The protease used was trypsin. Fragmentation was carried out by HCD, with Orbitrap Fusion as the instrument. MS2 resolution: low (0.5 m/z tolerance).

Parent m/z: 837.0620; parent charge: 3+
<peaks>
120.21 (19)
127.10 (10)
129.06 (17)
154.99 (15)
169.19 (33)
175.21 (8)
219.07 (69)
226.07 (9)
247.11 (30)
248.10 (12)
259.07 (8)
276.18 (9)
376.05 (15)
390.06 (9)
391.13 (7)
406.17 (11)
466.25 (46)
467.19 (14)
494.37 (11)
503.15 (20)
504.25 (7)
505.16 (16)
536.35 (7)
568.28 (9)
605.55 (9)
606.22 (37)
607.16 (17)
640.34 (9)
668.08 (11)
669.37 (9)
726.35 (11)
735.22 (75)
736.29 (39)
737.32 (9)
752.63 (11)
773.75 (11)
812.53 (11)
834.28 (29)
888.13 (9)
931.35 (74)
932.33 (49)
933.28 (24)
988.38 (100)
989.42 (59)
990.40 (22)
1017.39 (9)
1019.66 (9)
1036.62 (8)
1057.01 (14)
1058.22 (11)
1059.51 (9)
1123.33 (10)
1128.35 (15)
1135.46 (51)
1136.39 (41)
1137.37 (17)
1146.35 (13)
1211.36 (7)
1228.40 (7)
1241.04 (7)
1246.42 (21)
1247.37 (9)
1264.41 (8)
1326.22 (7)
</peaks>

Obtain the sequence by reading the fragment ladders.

Precursor m/z = 837.0620, charge = 3+, neutral mass = 2508.164 Da.

From a start of water plus a proton (19.018), the y ions read from the C-terminal end:
y1 175.21: +156.19 = R
y2 276.18: +100.97 = T
y3 390.06: +113.88 = N
y4 503.15: +113.09 = L/I
y5 606.22: +103.07 = C
y6 735.22: +129.00 = E
y7 834.28: +99.06 = V
y8 931.35: +97.07 = P
y9 988.38: +57.03 = G
y10 1135.46: +147.08 = F
Mass difference, last y ion to MH+: 1373.71 = an unread stretch

With a proton (1.007) as the starting point, the b ladder from the N-terminus reads:
b2 247.11: +246.10 = tentatively D + M, or F + V, or M(+15.99) + V, order unknown
b3 376.05: +128.94 = E
b4 505.16: +129.11 = E
b5 668.08: +162.92 = Y
b? 1246.42: +578.34 = an unread stretch

Given the precursor mass, the b ion at 1246.42 and the y ion at 1135.46 break bonds that are 128.30 apart: K/Q

From these steps alone: [246.10]EEY[578.34](K/Q)FGPVECLNTR. Mass does not tell L from I, so L stands for either.

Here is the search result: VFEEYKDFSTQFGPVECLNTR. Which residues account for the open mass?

The gap of 246.10 is VF, calculated 246.137.
The gap of 578.34 is KDFST, calculated 578.270.
The whole peptide comes to 2508.163 Da, against 2508.164 measured.

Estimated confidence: confident, 99%
Fragment annotation:
175.21  y1
219.07  a2
247.11  b2
259.07  y2-NH3
276.18  y2
376.05  b3
390.06  y3
466.25  y8^2+
503.15  y4
504.25  y4 13C
505.16  b4
568.28  y10^2+
606.22  y5
607.16  y5 13C
668.08  b5
726.35  y13^2+
735.22  y6
736.29  y6 13C
834.28  y7
888.13  b15^2+
931.35  y8
932.33  y8 13C
988.38  y9
989.42  y9 13C
1128.35  b9-NH3
1135.46  y10
1136.39  y10 13C
1228.40  b10-H2O
1246.42  b10
1247.37  b10 13C